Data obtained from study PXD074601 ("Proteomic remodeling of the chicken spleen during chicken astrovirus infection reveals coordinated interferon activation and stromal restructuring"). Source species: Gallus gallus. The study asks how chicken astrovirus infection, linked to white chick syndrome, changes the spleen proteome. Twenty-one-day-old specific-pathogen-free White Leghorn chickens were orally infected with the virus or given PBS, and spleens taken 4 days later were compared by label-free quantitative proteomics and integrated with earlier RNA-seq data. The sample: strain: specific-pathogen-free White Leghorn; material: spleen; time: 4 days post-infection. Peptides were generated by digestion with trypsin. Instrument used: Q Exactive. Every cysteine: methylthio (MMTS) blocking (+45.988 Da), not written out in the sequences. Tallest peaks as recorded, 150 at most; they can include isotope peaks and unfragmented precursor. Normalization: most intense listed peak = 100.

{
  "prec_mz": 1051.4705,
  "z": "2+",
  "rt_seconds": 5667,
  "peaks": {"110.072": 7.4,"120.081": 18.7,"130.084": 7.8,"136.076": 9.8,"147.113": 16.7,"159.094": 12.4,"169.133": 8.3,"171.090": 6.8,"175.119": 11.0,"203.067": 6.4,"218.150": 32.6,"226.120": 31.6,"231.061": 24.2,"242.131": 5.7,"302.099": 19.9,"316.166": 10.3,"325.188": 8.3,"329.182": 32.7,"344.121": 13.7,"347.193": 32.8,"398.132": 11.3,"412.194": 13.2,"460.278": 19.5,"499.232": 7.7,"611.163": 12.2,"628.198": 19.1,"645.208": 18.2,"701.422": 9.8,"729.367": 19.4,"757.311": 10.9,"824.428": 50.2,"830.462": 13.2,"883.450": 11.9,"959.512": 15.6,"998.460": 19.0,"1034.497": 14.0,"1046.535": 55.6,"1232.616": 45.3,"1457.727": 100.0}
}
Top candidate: DDANNDPQWSEEQLIEAK 0.99
Monoisotopic mass: 2100.9236 Da
Error: +1.4 ppm
Matched intensity: 70%
Cleavages seen: 12 of 17
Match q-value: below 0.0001
Measured neutral mass: 2100.926 Da
Order taken from the database: N4-D6, P7-Q8, Q13-L14
Matched peaks: y1 (147.11); immonium W (159.09); a2 (203.07); y2 (218.15); int(PQ) (226.12); b2 (231.06); b3 (302.10); y3-H2O (329.18); int(NND) (344.12); y3 (347.19); b4-H2O (398.13); y4 (460.28); int(PQWS) (499.23); b6 (645.21); y6 (701.42); y12²⁺ (729.37); int(PQWSEE) (757.31); y7 (830.46); y8 (959.51); y9 (1046.54); y10 (1232.62); y12 (1457.73)